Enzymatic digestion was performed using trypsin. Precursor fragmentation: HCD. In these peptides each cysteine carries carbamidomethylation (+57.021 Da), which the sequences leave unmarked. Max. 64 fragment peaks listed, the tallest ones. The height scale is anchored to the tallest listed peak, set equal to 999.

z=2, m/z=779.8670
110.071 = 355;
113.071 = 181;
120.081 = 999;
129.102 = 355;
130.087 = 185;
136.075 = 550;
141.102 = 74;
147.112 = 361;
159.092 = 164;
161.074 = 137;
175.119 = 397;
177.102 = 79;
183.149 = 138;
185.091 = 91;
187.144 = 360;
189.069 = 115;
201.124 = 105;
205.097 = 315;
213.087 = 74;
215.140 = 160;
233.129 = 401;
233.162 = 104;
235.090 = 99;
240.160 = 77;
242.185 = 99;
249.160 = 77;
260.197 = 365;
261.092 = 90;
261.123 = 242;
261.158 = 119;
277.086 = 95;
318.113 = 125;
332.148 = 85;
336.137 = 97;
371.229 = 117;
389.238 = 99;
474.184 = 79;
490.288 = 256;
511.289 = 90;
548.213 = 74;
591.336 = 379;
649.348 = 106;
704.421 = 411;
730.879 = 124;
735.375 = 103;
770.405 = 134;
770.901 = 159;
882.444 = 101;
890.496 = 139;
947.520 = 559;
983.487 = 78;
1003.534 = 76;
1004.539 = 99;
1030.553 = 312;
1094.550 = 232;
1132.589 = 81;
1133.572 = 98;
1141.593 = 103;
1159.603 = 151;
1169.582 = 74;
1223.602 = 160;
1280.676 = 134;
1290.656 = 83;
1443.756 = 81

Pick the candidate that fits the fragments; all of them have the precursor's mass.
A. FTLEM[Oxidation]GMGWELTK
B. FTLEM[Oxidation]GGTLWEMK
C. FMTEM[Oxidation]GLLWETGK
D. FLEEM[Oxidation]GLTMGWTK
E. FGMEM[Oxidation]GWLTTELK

FGMEM[Oxidation]GWLTTELK (E).

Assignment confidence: 99%
Matched peaks:
imm(F): 120.081
y(8): 947.520
y(6): 704.421
y(5): 591.336
y(2): 260.197
y(1): 147.112
internal-LT-CO: 187.144
y(1)-H2O: 129.102
b(2): 205.097
y(9)-CH4SO: 1030.553
y(4): 490.288
y(9): 1094.550
y(1)-NH3: 130.087
imm(W): 159.092
internal-LT: 215.140
y(10): 1223.602
y(10)-CH4SO: 1159.603
y(7): 890.496
internal-GM-CO: 161.074
internal-GME: 318.113
y(3)-H2O: 371.229
internal-GM: 189.069
y(2)-H2O: 242.185
y(3): 389.238
b(3): 336.137
internal-EM[Oxidation]: 277.086
internal-ME: 261.092
a(2): 177.102
b(5)-CH4SO: 548.213